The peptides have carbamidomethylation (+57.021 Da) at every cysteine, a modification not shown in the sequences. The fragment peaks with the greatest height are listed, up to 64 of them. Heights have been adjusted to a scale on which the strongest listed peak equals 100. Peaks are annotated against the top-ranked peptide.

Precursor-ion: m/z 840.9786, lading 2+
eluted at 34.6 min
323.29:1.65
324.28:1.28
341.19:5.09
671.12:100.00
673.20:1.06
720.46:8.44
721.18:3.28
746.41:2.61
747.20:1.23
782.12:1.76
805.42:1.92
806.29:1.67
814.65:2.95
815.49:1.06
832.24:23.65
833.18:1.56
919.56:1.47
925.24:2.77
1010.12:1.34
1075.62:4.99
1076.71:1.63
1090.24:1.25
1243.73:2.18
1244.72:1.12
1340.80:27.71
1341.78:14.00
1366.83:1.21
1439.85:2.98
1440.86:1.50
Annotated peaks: y10 (1075.62); y12 +PA (1243.73); y13 +P (1340.80); y13^2 (671.12); y14 +V (1439.85); y14^2 (720.46); b3 +QIV (341.19); b13 (1366.83); b3-H2O (323.29); prec-H2O^2 (832.24); y10 M+1 (1076.71); y12 M+1 (1244.72); y13 M+1 (1341.78); y14 M+1 (1440.86)
Peptide call: QIVPPAGVNVFMIAPK
Estimated confidence: 90%
Calculated monoisotopic mass: 1679.9433 Da; Precursor error: -0.4 ppm; Protein: Ketol-acid reductoisomerase (NADP(+)) (ilvC, A0A0U3G7G1); Location: 116-131; Organism: Eubacterium limosum; Measured neutral mass: 1679.943 Da

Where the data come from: Sample from Eubacterium limosum. The sample: strain: ATCC 8486; material: cells; medium: defined medium with 50 mM proline betaine; treatment: growth substrate proline betaine. Protein cleavage by trypsin. Spectra from Orbitrap Fusion. Fragments were measured at unit resolution, so match them within 0.5 m/z.